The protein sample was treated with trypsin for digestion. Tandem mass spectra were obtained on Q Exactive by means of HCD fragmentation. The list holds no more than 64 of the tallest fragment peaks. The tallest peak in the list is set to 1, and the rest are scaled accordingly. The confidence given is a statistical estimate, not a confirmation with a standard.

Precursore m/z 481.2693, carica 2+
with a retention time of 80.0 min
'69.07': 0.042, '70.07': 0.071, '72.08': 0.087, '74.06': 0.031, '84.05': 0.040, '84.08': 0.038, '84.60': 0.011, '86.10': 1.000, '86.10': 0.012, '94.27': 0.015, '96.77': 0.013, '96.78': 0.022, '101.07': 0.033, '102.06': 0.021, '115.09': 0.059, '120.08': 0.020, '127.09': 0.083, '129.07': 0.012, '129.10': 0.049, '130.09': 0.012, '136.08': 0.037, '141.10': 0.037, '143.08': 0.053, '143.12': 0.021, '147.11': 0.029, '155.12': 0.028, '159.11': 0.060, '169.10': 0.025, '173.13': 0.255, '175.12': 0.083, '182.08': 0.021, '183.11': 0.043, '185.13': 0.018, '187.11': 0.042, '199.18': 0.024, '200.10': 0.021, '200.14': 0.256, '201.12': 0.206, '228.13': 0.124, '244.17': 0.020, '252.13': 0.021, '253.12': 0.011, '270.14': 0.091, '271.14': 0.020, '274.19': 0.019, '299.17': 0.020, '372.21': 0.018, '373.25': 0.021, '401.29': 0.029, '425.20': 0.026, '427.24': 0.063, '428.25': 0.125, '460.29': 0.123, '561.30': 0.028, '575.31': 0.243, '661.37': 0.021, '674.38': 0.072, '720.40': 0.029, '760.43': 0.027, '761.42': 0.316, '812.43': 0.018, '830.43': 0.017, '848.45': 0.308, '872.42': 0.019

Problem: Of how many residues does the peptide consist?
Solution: 9 amino acid residues.

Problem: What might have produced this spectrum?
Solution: ISSVDSVVR (0.99)

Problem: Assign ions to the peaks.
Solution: 72.08 = imm(V) | 86.10 = imm(L/I) | 159.11 = int. SV-CO | 169.10 = int. SV-H2O | 173.13 = a2 | 175.12 = y1 | 183.11 = b2-H2O | 187.11 = int. SV | 201.12 = b2 | 270.14 = b3-H2O | 274.19 = y2 | 372.21 = y7-H2O++ | 373.25 = y3 | 460.29 = y4 | 575.31 = y5 | 674.38 = y6 | 761.42 = y7 | 830.43 = y8-H2O | 848.45 = y8

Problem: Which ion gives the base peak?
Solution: m/z 86.10 is labelled imm(L/I), which refers to the immonium ion of leucine or isoleucine.

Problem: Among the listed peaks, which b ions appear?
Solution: b2.

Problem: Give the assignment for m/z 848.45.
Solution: m/z 848.45 is identified as y8, representing the last 8 residues (SSVDSVVR), charge 1+.